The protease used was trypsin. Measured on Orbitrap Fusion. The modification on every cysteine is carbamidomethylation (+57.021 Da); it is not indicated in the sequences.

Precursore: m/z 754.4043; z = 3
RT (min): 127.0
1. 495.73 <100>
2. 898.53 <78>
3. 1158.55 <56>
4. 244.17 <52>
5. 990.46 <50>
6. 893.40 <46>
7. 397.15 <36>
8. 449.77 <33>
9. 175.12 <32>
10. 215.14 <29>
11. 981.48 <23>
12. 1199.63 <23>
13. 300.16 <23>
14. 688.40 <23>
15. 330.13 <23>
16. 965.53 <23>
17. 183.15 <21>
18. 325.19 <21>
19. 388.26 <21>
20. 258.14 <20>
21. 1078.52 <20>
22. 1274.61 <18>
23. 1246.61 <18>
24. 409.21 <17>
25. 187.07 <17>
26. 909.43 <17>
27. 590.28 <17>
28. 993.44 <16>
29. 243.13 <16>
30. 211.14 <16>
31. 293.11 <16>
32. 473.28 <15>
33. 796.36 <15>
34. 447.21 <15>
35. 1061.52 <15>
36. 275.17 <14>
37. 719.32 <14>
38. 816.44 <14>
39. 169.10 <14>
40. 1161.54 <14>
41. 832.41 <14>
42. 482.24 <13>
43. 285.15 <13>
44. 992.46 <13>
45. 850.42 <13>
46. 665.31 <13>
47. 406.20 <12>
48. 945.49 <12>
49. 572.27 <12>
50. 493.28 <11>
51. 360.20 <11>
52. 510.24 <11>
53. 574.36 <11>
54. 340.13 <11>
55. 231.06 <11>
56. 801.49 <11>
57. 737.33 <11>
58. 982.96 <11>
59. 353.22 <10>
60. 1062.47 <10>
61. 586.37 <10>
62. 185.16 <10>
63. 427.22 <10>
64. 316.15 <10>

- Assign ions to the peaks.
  {"275.17": "y2 +QK", "388.26": "y3 +I", "244.17": "y4 2+ +V", "574.36": "y5 +S", "688.40": "y6 +N", "801.49": "y7 +L", "898.53": "y8 +P", "449.77": "y8 2+", "1199.63": "y11 +DDA", "243.13": "b2 +EL", "737.33": "b6", "850.42": "b7 +L", "258.14": "y2-NH3", "427.22": "b4-H2O", "590.28": "b5-H2O", "719.32": "b6-H2O", "832.41": "b7-H2O", "945.49": "b8-H2O", "1274.61": "b11-H2O", "215.14": "a2", "325.19": "int. PLN", "330.13": "int. VDD", "406.20": "int. YEL"}

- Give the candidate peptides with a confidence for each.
  ELTTYELLVDDAPLNSVIQK
Confidence in the match: very strong, 99%

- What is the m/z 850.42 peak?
  The ion b7 gives the peak at m/z 850.42; it corresponds to the first 7 residues (ELTTYEL), charge 1+.

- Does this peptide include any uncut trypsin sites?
  None.

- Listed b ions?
  b2, b6 and b7.